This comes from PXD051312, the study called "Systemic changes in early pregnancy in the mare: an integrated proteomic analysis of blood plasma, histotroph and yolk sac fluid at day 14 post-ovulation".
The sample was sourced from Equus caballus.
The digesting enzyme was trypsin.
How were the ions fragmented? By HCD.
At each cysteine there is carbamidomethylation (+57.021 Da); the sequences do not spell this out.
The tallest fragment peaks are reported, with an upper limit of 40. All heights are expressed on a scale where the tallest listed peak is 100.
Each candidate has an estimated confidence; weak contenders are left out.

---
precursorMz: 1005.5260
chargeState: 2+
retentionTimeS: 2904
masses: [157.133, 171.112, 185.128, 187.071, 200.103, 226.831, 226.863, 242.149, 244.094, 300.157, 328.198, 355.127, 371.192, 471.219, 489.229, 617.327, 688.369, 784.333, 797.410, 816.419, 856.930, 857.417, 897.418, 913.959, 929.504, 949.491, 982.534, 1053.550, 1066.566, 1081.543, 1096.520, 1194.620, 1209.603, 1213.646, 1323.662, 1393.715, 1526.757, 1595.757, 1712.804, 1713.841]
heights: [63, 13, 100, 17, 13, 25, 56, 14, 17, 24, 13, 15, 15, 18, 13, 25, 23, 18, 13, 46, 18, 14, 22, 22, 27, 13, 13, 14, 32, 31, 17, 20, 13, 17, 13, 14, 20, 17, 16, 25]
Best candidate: IAIGEGQQFHLGAAKQAGDV
Confidence: confident
Other candidates: none in contention
Mods: none
Chemical formula: C88H140N26O28
Precursor mass error: +2.2 ppm
Bond coverage: 10 of 19
Precursor neutral mass: 2009.037 Da
Order not shown by the fragments: I1-A2, G4-E5, G6-Q8, G12-A13, Q16-V20
Assignments: {"a2": 157.133, "internal IG": 171.112, "b2": 185.128, "internal GE": 187.071, "internal QA": 200.103, "internal AIG": 242.149, "internal GEG": 244.094, "internal IGE": 300.157, "internal AKQ": 328.198, "internal AIGE": 371.192, "y5-H2O": 471.219, "y5": 489.229, "y6": 617.327, "y7": 688.369, "b8": 797.410, "y9": 816.419, "y17++": 856.930, "y10": 929.504, "a10": 1053.550, "y11": 1066.566, "b10": 1081.543, "b11": 1194.620, "y12": 1213.646, "y13-H2O": 1323.662, "b14": 1393.715, "y15": 1526.757, "y17": 1712.804}